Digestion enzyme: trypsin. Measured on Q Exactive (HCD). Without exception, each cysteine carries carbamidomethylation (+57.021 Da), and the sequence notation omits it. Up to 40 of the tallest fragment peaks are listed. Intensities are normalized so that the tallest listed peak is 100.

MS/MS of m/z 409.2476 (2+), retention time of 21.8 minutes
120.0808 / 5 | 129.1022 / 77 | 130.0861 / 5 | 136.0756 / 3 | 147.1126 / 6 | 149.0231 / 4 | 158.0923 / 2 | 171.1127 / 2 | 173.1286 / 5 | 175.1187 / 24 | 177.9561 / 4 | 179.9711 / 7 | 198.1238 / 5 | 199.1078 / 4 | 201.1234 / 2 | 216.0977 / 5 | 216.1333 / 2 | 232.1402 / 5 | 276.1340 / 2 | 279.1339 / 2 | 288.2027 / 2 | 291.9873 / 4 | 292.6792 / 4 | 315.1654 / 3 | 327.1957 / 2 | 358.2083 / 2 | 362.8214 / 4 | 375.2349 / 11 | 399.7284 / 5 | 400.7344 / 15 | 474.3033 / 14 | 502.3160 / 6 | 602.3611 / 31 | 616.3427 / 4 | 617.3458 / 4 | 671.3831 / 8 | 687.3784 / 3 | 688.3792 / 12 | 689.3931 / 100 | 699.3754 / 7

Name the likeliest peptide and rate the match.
{"KSQVSIR": "99%"}

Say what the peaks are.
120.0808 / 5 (?) | 129.1022 / 77 (?) | 130.0861 / 5 (?) | 136.0756 / 3 (?) | 147.1126 / 6 (?) | 149.0231 / 4 (?) | 158.0923 / 2 (y1-NH3) | 171.1127 / 2 (?) | 173.1286 / 5 (int. SI-CO) | 175.1187 / 24 (y1) | 177.9561 / 4 (?) | 179.9711 / 7 (?) | 198.1238 / 5 (b2-H2O) | 199.1078 / 4 (b2-NH3) | 201.1234 / 2 (int. SI) | 216.0977 / 5 (int. SQ) | 216.1333 / 2 (b2) | 232.1402 / 5 (?) | 276.1340 / 2 (?) | 279.1339 / 2 (?) | 288.2027 / 2 (y2) | 291.9873 / 4 (?) | 292.6792 / 4 (y5-H2O++) | 315.1654 / 3 (int. SQV) | 327.1957 / 2 (?) | 358.2083 / 2 (y3-NH3) | 362.8214 / 4 (?) | 375.2349 / 11 (y3) | 399.7284 / 5 (?) | 400.7344 / 15 (prec-NH3++) | 474.3033 / 14 (y4) | 502.3160 / 6 (?) | 602.3611 / 31 (y5) | 616.3427 / 4 (?) | 617.3458 / 4 (?) | 671.3831 / 8 (y6-H2O) | 687.3784 / 3 (?) | 688.3792 / 12 (?) | 689.3931 / 100 (y6) | 699.3754 / 7 (?)